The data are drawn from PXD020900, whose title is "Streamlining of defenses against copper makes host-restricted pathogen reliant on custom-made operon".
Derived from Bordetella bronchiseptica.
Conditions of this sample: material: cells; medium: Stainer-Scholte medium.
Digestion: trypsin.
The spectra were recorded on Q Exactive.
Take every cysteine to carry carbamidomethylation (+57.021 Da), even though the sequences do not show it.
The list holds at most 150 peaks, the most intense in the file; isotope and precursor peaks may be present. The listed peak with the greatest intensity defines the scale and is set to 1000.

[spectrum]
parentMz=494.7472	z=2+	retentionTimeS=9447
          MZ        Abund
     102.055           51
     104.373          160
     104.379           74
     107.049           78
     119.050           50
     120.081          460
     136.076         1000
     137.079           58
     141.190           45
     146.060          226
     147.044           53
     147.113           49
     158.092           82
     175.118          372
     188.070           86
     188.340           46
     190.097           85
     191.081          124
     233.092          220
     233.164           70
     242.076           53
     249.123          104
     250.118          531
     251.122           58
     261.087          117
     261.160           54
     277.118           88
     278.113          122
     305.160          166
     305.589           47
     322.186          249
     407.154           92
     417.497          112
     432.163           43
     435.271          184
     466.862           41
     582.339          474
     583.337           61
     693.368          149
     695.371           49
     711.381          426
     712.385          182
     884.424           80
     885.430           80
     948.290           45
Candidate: NYEFIFR
Chance of being right: 99%
Modified residues: none
Elemental formula: C48H65N11O12
Calculated mass: 987.4814 Da
Backbone bonds with an ion: 5 of 6
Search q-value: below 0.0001
From protein: Leucine-, isoleucine-, valine-, threonine-, and alanine-binding protein (braC, A0ABR4RJI8)
Organism: Bordetella bronchiseptica
Precursor neutral mass: 987.480 Da
Peak labels:
Imm-Y 136.076
a2 250.118
y4 582.339
Imm-F 120.081
y5 711.381
y1 175.118
y2 322.186
y3 435.271
y5 isotope 712.385
y2-NH3 305.160
y5-H2O 693.368
b2 278.113
b2-NH3 261.087
int. EF-CO 249.123
b3 407.154
int. EF 277.118
y1-NH3 158.092
int. FI-CO 233.164
y4 isotope 583.337
Imm-Y isotope 137.079
a2 isotope 251.122
int. FI 261.160
Imm-E 102.055